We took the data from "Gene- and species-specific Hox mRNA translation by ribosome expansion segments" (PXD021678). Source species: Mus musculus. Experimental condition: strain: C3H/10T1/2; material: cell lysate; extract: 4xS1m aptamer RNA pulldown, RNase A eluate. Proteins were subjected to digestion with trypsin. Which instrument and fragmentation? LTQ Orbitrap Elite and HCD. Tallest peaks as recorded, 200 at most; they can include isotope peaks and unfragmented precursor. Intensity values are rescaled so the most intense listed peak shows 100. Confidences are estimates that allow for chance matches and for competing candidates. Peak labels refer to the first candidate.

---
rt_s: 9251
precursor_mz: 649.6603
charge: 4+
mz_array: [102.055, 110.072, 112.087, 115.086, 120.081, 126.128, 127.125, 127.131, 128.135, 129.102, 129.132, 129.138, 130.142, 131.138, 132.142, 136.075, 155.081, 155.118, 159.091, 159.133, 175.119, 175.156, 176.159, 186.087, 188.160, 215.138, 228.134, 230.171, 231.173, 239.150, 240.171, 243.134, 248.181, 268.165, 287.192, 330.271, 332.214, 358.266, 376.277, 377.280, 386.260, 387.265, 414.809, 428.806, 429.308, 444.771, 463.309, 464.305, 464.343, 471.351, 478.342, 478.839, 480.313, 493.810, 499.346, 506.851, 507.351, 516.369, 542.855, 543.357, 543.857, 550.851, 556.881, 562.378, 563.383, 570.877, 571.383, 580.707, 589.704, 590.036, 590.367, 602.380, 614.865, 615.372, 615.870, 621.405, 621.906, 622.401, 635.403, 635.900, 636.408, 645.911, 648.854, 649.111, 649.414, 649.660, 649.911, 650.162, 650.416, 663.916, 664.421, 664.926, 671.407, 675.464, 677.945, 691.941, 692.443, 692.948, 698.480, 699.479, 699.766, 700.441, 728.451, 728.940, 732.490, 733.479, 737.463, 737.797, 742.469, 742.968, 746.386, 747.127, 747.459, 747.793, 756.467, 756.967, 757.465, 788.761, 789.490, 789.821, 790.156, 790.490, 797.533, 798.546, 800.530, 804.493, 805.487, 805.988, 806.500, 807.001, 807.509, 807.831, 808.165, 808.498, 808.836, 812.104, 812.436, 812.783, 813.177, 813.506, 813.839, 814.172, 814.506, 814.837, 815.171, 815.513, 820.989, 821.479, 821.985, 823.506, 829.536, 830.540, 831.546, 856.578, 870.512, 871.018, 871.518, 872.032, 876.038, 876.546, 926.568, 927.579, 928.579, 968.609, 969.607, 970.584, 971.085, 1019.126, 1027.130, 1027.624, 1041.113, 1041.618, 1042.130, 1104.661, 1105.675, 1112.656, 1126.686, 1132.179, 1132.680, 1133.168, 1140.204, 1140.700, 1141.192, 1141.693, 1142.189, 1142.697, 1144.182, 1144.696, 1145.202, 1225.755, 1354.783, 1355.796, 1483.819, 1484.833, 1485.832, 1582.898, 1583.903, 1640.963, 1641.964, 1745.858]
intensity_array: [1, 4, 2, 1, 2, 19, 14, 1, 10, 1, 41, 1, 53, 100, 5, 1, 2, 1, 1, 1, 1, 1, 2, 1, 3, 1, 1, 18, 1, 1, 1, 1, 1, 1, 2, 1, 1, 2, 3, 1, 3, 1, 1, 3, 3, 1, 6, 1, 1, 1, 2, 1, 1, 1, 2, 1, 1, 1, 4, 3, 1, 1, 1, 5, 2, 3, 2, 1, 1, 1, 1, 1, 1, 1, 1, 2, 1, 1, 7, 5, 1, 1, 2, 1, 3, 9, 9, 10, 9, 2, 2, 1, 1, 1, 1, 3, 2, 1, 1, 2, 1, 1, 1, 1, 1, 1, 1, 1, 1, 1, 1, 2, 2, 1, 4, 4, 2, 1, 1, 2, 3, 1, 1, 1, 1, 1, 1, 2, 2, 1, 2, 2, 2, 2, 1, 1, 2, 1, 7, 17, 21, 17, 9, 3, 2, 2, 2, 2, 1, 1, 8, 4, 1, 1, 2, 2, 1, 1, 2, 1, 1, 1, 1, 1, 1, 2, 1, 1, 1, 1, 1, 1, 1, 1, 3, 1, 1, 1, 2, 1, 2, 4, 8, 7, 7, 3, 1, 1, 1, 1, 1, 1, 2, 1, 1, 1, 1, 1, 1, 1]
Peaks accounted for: 376.28 is y1, 463.31 is y2, 562.38 is y3, 675.46 is y4, 732.49 is y5, 829.54 is y6, 542.86 is y8²⁺, 663.92 is y10²⁺, 728.45 is y11²⁺, 1583.90 is y12, 1640.96 is y13, 820.99 is y13²⁺, 870.51 is y14²⁺, 699.77 is y15³⁺, 1105.68 is y16²⁺, 737.46 is y16³⁺, 287.19 is b1, 386.26 is b2, 499.35 is b3, 428.81 is b4²⁺, 478.34 is b5²⁺, 506.85 is b6²⁺, 570.88 is b7²⁺, 635.40 is b8²⁺, 691.94 is b9²⁺, 756.47 is b10²⁺, 805.99 is b11²⁺, 589.70 is b12³⁺, 968.61 is y7-NH3, 358.27 is a2, 471.35 is a3, 649.66 is precursor⁴⁺, 268.17 is internal PGI, 102.06 is imm E, 112.09 is imm R-NH3, 230.17 is cleaved tag, 126.13 is tag reporter, 127.13 is tag reporter, 127.13 is tag reporter, 128.14 is tag reporter, 129.13 is tag reporter, 129.14 is tag reporter, 130.14 is tag reporter, 131.14 is tag reporter, 132.14 is tag reporter M+1, 231.17 is cleaved tag M+1, 377.28 is y1 M+1, 387.27 is b2 M+1, 429.31 is b4²⁺ M+1, 478.84 is b5²⁺ M+1, 507.35 is b6²⁺ M+1, 543.36 is y8²⁺ M+1, 543.86 is y8²⁺ M+2, 563.38 is y3 M+1, 571.38 is b7²⁺ M+1, 590.04 is b12³⁺ M+1, 590.37 is b12³⁺ M+2, 635.90 is b8²⁺ M+1, 636.41 is b8²⁺ M+2, 649.91 is precursor⁴⁺ M+1, 650.16 is precursor⁴⁺ M+2, 650.42 is precursor⁴⁺ M+3, 664.42 is y10²⁺ M+1, 664.93 is y10²⁺ M+2, 692.44 is b9²⁺ M+1, 692.95 is b9²⁺ M+2, 737.80 is y16³⁺ M+1, 756.97 is b10²⁺ M+1, 757.47 is b10²⁺ M+2, 830.54 is y6 M+1, 831.55 is y6 M+2, 871.02 is y14²⁺ M+1, 871.52 is y14²⁺ M+2, 969.61 is y7-NH3 M+1, 1641.96 is y13 M+1
Best match: (tmt)-GVLK(tmt)VGQEIEVRPGIVSK(tmt)
ID confidence: secure, 99%
Other contenders: n/a
Modified residues: a TMT 6/10/11-plex tag on the N-terminus, a TMT 6/10/11-plex tag on K4 and a TMT 6/10/11-plex tag on K18
Formula: C109[13C]12H210N27[15N]3O31
Precursor mass error: +1.1 ppm
Neutral mass: 2594.612 Da
Residues the ladder does not order: none